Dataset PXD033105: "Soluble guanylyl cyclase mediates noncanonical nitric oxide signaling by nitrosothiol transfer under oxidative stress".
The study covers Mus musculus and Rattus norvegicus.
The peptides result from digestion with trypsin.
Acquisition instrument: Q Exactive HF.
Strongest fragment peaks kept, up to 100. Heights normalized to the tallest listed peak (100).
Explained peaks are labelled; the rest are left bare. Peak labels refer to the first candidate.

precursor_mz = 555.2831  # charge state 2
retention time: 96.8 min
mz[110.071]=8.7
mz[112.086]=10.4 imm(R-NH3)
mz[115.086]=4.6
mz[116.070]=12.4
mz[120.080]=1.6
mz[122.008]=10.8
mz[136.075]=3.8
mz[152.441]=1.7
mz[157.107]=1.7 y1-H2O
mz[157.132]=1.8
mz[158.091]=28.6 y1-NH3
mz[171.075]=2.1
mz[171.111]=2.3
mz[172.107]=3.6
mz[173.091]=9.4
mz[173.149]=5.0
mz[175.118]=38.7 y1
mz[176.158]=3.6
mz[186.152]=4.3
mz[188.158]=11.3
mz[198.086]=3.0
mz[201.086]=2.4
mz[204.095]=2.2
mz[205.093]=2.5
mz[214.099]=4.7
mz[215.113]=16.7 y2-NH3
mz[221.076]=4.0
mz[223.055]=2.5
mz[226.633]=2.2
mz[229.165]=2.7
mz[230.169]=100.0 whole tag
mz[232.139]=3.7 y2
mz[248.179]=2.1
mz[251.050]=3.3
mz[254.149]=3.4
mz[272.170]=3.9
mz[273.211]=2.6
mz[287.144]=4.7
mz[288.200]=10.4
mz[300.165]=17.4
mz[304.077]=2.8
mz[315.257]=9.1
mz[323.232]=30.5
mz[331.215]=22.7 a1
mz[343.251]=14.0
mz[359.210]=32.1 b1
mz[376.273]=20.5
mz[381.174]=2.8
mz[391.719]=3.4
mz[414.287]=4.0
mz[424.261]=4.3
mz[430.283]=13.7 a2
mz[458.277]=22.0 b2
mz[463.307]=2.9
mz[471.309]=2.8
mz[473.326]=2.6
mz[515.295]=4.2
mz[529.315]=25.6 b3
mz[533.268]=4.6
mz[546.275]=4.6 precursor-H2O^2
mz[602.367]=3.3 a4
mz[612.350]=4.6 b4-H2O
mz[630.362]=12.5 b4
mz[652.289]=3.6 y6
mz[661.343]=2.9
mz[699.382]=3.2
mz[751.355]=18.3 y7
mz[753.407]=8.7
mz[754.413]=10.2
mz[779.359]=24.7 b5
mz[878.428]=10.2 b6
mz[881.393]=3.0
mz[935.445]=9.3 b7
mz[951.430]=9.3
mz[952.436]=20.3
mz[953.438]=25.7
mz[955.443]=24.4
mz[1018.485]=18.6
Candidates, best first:
  [TMT6plex]-EVATC[Methylthio]VGR: confident
Formula: C42[13C]4H81N12[15N]O14S2 | Calculated monoisotopic mass: 1108.5572 Da | Mass error: -5.0 ppm | Bond coverage: 7 of 7 | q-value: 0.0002 | Observed mass: 1108.552 Da | Order not fixed by the main ion series: none